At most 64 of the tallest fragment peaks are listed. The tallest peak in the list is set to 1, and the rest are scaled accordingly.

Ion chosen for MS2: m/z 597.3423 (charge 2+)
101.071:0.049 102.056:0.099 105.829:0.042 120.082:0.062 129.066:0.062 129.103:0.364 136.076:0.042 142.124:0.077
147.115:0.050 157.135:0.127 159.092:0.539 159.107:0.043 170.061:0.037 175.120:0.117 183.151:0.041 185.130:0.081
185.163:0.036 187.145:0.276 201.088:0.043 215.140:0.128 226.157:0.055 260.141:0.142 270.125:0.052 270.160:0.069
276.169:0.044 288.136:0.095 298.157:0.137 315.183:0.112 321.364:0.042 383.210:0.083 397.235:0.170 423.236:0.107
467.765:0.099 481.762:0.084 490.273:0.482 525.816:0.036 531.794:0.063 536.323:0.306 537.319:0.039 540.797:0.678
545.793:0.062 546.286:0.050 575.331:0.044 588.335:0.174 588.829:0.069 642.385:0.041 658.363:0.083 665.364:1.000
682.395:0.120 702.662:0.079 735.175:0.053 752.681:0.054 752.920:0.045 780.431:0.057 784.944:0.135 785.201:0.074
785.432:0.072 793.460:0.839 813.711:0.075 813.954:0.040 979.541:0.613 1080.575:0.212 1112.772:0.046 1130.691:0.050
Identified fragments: y1 +R (175.120), y2 +T (276.169), y3 +F (423.236), y4 +L (536.323), y5 +E (665.364), y6 +K (793.460), y6^2 (397.235), y7 +W (979.541), y7^2 (490.273), y8 +T (1080.575), y8^2 (540.797), b2 +IT (215.140), b5 +WKE (658.363), y7-NH3^2 (481.762), y8-H2O^2 (531.794), b3-H2O (383.210), a2 (187.145), precursor-H2O^2 (588.335), precursor-NH3^2 (588.829), int. TW-CO (260.141), int. TW-H2O (270.125), int. TW (288.136), int. WK (315.183), Imm-E (102.056), Imm-F (120.082), Imm-W (159.092)
Candidate peptides: {"ITWKELFTR": "99%"}
Formula: C57H88N14O14; Monoisotopic mass: 1192.6604 Da; Error: +8.0 ppm; Intensity explained: 71%; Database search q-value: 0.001; Peptide ends: one end was not made by the enzyme; Order not shown by the fragments: none

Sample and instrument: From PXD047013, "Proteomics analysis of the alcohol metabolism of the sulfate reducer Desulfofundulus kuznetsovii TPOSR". Source organism: Desulfofundulus sp. TPOSR. Sample details: strain: TPOSR (DSM 110707); genome: GCF_011393055.1; material: cells; treatment: lactate (20 mM) as electron donor; time: mid-exponential phase. Digested with trypsin. Recorded with HCD fragmentation (instrument: Orbitrap Exploris 480).